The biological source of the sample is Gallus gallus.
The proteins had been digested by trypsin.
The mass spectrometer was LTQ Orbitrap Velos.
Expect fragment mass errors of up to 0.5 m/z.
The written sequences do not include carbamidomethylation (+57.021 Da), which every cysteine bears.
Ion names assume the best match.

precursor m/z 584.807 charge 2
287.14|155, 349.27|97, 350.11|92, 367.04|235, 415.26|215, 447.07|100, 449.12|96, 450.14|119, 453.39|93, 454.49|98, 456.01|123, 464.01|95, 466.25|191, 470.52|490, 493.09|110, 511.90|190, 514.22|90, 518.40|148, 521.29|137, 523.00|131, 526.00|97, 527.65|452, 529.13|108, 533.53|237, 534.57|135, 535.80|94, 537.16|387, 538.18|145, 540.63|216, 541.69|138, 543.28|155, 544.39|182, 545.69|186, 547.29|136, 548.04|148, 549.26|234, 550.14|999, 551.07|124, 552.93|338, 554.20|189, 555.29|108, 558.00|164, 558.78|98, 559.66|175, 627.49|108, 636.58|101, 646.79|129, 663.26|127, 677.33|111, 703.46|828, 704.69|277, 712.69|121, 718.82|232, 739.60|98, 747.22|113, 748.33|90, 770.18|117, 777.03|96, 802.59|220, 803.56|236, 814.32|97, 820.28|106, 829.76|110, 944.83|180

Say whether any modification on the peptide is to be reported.
Nope.

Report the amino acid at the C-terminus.
Arginine, symbol R.

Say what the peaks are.
y5 (533.53), y7 (703.46), y8 (802.59), y9²⁺ (470.52), y10²⁺ (527.65), b3 (367.04), b4 (466.25), b3-H2O (349.27), b4-NH3 (449.12)

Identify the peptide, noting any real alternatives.
DNHVGLSLSAR [99%]

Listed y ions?
y5, y7, y8, y9 and y10.

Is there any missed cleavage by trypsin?
Missed sites: 0.

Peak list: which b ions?
b3 and b4.

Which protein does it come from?
Orosomucoid 1 (ovoglycoprotein) (ORM1, A0A8V1AH71), residues 138 to 148 (not unique: other genes encoding it, 1).